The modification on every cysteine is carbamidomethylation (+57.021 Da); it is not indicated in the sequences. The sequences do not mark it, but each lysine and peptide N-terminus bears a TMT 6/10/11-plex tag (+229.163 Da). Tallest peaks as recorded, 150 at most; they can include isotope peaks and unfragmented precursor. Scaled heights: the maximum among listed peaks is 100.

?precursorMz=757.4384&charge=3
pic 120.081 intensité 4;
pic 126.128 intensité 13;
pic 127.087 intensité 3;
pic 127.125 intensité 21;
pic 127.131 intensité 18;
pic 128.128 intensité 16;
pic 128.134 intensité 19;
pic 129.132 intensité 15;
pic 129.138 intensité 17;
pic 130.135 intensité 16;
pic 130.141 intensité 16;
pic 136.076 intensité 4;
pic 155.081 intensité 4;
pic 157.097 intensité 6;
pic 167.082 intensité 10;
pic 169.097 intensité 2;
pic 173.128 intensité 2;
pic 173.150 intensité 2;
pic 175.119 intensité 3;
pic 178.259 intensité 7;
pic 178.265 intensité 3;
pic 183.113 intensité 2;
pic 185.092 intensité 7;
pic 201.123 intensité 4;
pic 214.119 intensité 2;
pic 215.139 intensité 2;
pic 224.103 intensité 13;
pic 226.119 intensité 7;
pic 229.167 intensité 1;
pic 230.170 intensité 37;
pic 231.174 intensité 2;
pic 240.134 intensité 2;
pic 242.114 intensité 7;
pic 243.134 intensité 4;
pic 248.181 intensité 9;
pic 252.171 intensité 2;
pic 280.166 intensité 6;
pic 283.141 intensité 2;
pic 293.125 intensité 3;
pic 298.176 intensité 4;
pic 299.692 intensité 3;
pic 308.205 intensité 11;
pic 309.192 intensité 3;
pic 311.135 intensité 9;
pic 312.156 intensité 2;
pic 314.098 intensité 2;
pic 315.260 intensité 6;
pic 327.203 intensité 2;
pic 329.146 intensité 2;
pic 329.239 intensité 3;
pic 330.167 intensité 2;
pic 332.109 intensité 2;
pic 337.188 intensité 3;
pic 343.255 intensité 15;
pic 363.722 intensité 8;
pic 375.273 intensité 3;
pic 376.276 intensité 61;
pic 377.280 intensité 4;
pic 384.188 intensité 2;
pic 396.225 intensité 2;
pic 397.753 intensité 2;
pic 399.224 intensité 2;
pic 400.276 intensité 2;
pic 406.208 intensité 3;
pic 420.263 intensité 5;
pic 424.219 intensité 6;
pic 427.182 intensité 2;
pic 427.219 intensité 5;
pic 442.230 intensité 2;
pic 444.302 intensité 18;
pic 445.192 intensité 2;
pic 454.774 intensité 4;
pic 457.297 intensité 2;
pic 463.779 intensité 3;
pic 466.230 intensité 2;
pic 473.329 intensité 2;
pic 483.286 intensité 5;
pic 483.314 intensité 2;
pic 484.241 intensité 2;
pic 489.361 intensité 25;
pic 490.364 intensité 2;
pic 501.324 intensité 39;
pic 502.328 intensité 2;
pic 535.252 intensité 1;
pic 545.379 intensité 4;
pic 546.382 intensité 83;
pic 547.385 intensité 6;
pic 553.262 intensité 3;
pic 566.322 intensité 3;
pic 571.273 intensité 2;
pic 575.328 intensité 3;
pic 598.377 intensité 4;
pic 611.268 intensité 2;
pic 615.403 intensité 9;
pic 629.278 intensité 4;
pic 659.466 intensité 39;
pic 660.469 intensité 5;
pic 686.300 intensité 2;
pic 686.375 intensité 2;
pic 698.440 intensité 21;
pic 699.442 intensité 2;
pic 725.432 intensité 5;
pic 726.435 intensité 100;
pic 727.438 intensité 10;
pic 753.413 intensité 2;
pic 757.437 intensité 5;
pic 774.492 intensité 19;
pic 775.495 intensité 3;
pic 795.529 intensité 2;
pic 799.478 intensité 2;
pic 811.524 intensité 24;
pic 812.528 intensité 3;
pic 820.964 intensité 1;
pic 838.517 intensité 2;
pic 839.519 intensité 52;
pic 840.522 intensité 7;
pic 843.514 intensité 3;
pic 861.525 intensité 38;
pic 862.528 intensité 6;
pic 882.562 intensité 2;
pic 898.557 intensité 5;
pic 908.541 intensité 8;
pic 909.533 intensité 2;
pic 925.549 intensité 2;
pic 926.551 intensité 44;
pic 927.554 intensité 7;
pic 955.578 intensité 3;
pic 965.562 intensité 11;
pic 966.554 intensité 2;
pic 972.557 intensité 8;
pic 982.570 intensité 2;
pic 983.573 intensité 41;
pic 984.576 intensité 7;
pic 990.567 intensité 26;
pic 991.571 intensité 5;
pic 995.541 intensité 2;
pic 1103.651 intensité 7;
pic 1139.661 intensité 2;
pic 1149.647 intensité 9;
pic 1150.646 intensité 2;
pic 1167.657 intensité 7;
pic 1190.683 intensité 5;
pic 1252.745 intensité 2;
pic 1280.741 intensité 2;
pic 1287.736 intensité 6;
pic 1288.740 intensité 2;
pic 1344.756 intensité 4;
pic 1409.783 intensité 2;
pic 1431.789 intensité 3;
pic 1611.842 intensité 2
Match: LTGPQISGPSLESDLGLK (confident)
Chemical formula: C95[13C]8H174N22[15N]2O32; Calculated mass: 2269.2935 Da; Intensity explained: 86%; Cleavages seen: 17 of 17; Neutral mass: 2269.293 Da; Stretches of unproven order: none
Labelled peaks:
mz,ion
376.276,y1
489.361,y2
546.382,y3
659.466,y4
774.492,y5
861.525,y6
990.567,y7
1103.651,y8
1190.683,y9
1287.736,y10
1344.756,y11
1431.789,y12
343.255,b1
444.302,b2
501.324,b3
598.377,b4
726.435,b5
839.519,b6
926.551,b7
983.573,b8
1167.657,b10
1280.741,b11
1409.783,b12
1611.842,b14
843.514,y6-H2O
972.557,y7-H2O
483.314,b3-H2O
908.541,b7-H2O
909.533,b7-NH3
965.562,b8-H2O
1149.647,b10-H2O
315.260,a1
473.329,a3
698.440,a5
811.524,a6
898.557,a7
955.578,a8
1139.661,a10
1252.745,a11
757.437,precursor 3+
127.087,int. GP-CO
155.081,int. GP
157.097,int. PS-CO
167.082,int. PS-H2O
173.128,int. IS-CO
183.113,int. IS-H2O
185.092,int. PS
201.123,int. IS
215.139,int. LE-CO
224.103,int. SGP-H2O
226.119,int. PQ
242.114,int. SGP
243.134,int. LE
280.166,int. PSL-H2O
283.141,int. GPQ
298.176,int. PSL
312.156,int. SLE-H2O
314.098,int. ESD-H2O
329.146,int. SGPS
330.167,int. SLE
332.109,int. ESD
384.188,int. TGPQ
396.225,int. GPQI
399.224,int. DLGL
427.219,int. PSLE
445.192,int. LESD
629.278,int. PSLESD
230.170,cleaved tag
126.128,reporter
127.125,reporter
127.131,reporter
128.128,reporter
128.134,reporter
129.132,reporter
129.138,reporter
130.135,reporter
130.141,reporter
231.174,cleaved tag M+1
377.280,y1 M+1
490.364,y2 M+1
502.328,b3 M+1
547.385,y3 M+1
660.469,y4 M+1
699.442,a5 M+1
727.438,b5 M+1
775.495,y5 M+1
812.528,a6 M+1
840.522,b6 M+1
862.528,y6 M+1
927.554,b7 M+1
984.576,b8 M+1
991.571,y7 M+1
1150.646,b10-H2O M+1
1288.740,y10 M+1

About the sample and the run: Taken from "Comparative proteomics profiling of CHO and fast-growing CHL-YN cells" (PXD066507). The biological material was derived from Cricetulus griseus. Proteins were proteolysed with trypsin. Acquisition: HCD on Orbitrap Fusion Lumos.